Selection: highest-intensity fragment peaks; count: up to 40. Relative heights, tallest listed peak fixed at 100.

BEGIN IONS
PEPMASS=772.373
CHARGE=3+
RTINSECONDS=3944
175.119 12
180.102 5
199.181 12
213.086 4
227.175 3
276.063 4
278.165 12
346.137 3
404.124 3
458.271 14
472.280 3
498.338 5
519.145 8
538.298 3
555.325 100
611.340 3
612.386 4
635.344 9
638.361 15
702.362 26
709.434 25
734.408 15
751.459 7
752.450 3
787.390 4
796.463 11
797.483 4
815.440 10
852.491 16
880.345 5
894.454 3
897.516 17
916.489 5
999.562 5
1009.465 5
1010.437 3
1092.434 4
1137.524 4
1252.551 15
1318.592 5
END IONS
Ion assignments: y1 +R = 175.12; y4 +PVS = 458.27; y5 +P = 555.33; y5^2 = 278.17; y6 +M(+15.99) = 702.36; y7 +L = 815.44; y8 +T = 916.49; b4 = 472.28; b5 +Y = 635.34; b6 +V = 734.41; b8 +C(+57.02)D = 1009.47; b9 +Q = 1137.52; b10 +D = 1252.55; y5-17 = 538.30; y6-64 = 638.36; y8-64 = 852.49; y9-64 = 999.56; internal C(+57.02)D = 276.06; internal C(+57.02)DQ = 404.12
Leading candidate: KTLEYVC(+57.02)DQDFTLM(+15.99)PPVSR
Confidence: 0.99
Alternative assignments: nothing close
Mods: carbamidomethylation on C7 and oxidation on M14; Elemental formula: C101H159N25O33S2; Bonds covered: 12 of 18; Protein: C3/C5 convertase (DPMN_149684, A0A9D4J5J2); Protein positions: 44-62; Measured neutral mass: 2314.097 Da

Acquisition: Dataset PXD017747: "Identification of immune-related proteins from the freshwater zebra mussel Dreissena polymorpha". Sample origin: Dreissena polymorpha. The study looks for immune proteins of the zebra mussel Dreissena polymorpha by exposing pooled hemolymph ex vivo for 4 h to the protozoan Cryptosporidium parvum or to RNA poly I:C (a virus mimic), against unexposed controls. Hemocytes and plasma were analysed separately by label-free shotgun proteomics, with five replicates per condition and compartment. Proteolytic enzyme: trypsin. Spectrometer: Q Exactive HF.